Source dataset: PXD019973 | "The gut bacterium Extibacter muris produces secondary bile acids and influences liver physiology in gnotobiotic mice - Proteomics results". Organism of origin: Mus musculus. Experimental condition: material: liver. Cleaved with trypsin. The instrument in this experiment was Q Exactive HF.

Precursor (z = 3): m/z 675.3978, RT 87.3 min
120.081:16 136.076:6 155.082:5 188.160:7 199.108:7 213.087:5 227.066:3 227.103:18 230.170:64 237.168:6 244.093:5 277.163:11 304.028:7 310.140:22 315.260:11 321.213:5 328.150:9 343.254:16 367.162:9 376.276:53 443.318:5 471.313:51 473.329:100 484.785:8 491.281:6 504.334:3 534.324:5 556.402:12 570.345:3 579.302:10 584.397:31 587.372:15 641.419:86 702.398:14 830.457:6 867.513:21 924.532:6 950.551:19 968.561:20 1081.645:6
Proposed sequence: (tmt)-LQLGPETLLQDNPK(tmt) (secure, 99%)
Mods: a TMT 6/10/11-plex tag on the N-terminus and a TMT 6/10/11-plex tag on K14
Molecular formula: C85[13C]8H156N20[15N]2O27
Calculated mass: 2023.1719 Da
Precursor error: -0.2 ppm
Share of listed intensity explained: 85%
Cleavages seen: 12 of 13
Species: Mus musculus
Precursor neutral mass: 2023.172 Da
Order taken from the database: P5-E6
Peak annotations:
120.081 16 none
136.076 6 none
155.082 5 int. GP
188.160 7 none
199.108 7 int. PE-28
213.087 5 none
227.066 3 none
227.103 18 int. PE
230.170 64 cleaved tag
237.168 6 y2^2
244.093 5 int. QD
277.163 11 none
304.028 7 none
310.140 22 int. PET-18
315.260 11 a1
321.213 5 none
328.150 9 int. PET
343.254 16 b1
367.162 9 none
376.276 53 y1
443.318 5 a2
471.313 51 b2
473.329 100 y2
484.785 8 none
491.281 6 none
504.334 3 none
534.324 5 none
556.402 12 a3
570.345 3 y3-17
579.302 10 none
584.397 31 b3
587.372 15 y3
641.419 86 b4
702.398 14 y4
830.457 6 y5
867.513 21 b6
924.532 6 none
950.551 19 b7-18
968.561 20 b7
1081.645 6 b8